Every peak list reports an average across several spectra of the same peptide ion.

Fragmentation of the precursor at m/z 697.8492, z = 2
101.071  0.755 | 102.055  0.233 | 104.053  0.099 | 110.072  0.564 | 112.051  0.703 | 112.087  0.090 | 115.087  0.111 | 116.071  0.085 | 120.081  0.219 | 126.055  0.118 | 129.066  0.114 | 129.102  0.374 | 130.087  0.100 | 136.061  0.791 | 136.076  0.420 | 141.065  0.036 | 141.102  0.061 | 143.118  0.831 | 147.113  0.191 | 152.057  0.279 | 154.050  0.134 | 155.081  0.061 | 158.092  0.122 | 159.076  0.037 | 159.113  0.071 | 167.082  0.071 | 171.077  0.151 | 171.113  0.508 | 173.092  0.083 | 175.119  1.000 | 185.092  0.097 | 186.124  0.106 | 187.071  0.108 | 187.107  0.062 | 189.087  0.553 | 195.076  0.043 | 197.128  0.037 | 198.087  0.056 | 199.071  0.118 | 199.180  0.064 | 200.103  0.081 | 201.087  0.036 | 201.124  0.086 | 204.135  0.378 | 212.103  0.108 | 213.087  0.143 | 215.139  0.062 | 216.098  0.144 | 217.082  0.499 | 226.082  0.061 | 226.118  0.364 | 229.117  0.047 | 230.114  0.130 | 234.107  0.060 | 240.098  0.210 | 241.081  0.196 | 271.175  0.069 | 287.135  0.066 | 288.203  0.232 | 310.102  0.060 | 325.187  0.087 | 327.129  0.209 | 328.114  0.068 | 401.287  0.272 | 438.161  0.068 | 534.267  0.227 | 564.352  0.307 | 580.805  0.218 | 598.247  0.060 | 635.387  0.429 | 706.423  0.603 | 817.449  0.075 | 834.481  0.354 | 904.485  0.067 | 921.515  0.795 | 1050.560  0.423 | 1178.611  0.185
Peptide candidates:
* SEQESQAAYLLR	99%
Chemical formula: C59H95N17O22 | Monoisotopic mass: 1393.6838 Da | Matched intensity: 49% | Protein match: ATP-dependent Clp protease ATP-binding subunit ClpA (clpA, P0ABH9) | Residues: 114-125 | Taxon: Escherichia coli | Stretches of unproven order: S1-E2
Ion assignments:
m/z 175.119: y1
m/z 288.203: y2
m/z 401.287: y3
m/z 564.352: y4
m/z 635.387: y5
m/z 706.423: y6
m/z 834.481: y7
m/z 921.515: y8
m/z 1050.560: y9
m/z 1178.611: y10
m/z 217.082: b2
m/z 158.092: y1-NH3
m/z 271.175: y2-NH3
m/z 817.449: y7-NH3
m/z 904.485: y8-NH3
m/z 580.805: y10-H2O^2
m/z 199.071: b2-H2O
m/z 327.129: b3-H2O
m/z 328.114: b3-NH3
m/z 189.087: a2
m/z 198.087: int(SQ-H2O)
m/z 200.103: int(QA)
m/z 216.098: int(SQ)
m/z 287.135: int(SQA)
m/z 101.071: Imm-Q
m/z 102.055: Imm-E
m/z 112.087: Imm-R-NH3
m/z 136.076: Imm-Y

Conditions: Taxon: Escherichia coli. Acquired with HCD fragmentation.